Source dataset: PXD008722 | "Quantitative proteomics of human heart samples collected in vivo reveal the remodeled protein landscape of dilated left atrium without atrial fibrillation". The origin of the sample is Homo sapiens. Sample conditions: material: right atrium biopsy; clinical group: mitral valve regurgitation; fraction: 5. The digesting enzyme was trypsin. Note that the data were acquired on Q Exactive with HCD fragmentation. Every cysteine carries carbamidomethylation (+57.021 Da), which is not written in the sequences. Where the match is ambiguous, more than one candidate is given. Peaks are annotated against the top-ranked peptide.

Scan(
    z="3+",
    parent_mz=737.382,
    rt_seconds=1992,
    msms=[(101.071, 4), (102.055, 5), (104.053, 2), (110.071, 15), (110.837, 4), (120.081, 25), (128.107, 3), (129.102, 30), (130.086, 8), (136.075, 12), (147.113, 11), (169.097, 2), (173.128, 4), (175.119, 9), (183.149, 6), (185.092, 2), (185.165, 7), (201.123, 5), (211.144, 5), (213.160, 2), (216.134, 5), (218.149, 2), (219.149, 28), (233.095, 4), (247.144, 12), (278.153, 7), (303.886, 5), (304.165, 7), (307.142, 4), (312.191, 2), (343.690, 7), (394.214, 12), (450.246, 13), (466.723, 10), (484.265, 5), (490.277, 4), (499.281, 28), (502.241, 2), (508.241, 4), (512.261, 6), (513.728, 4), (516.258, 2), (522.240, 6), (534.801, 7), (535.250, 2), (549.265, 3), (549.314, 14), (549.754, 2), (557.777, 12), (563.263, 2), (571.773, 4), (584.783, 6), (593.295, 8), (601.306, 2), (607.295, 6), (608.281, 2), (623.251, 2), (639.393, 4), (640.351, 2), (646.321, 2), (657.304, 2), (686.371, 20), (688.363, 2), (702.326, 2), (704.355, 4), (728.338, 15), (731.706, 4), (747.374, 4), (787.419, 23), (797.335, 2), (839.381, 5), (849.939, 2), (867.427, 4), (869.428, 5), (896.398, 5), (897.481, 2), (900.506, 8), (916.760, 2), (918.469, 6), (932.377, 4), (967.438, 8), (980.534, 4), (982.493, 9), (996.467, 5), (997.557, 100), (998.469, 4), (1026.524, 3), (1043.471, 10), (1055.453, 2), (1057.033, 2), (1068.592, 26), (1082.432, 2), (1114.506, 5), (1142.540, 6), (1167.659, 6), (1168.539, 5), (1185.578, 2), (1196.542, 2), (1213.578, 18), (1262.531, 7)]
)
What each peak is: {"997.557": "y(8)", "219.149": "a(2)", "499.281": "y(8)(2+)", "1068.592": "y(9)", "120.081": "imm. F", "787.419": "y(6)", "686.371": "y(5)", "1213.578": "b(11)", "110.071": "imm. H", "549.314": "y(4)", "450.246": "y(3)", "247.144": "b(2)", "394.214": "y(6)(2+)", "1043.471": "b(9)", "982.493": "y(17)(2+)", "175.119": "y(1)", "900.506": "y(7)", "534.801": "y(9)(2+)", "304.165": "b(3)", "343.690": "y(5)(2+)", "183.149": "int PL-28", "512.261": "b(5)", "918.469": "y(15)(2+)", "1142.540": "b(10)", "607.295": "b(11)(2+)", "1167.659": "y(10)", "522.240": "b(9)(2+)", "484.265": "a(5)", "211.144": "int PL", "731.706": "prec-17(3+)", "513.728": "b(9)-17(2+)", "980.534": "y(8)-17", "101.071": "imm. Q", "704.355": "y(18)(3+)", "490.277": "y(8)-18(2+)", "571.773": "b(10)(2+)", "849.939": "y(14)(2+)", "563.263": "b(10)-17(2+)", "312.191": "int PLT", "1185.578": "a(11)", "1196.542": "b(11)-17", "640.351": "b(6)", "169.097": "int AP"}
Best hit: VFGAHKDCQVAPLTHVFQR (confidence 0.99)
Formula: C99H152N30O26S
Calculated monoisotopic mass: 2209.1215 Da
Share of listed intensity explained: 63%
Backbone bonds with an ion: 15 of 18
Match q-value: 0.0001
From protein: Tripartite motif-containing protein 55 (TRIM55, Q9BYV6)
Position in protein: 149-167
Observed mass: 2209.124 Da
Order not fixed by the main ion series: D7-Q9, F17-Q18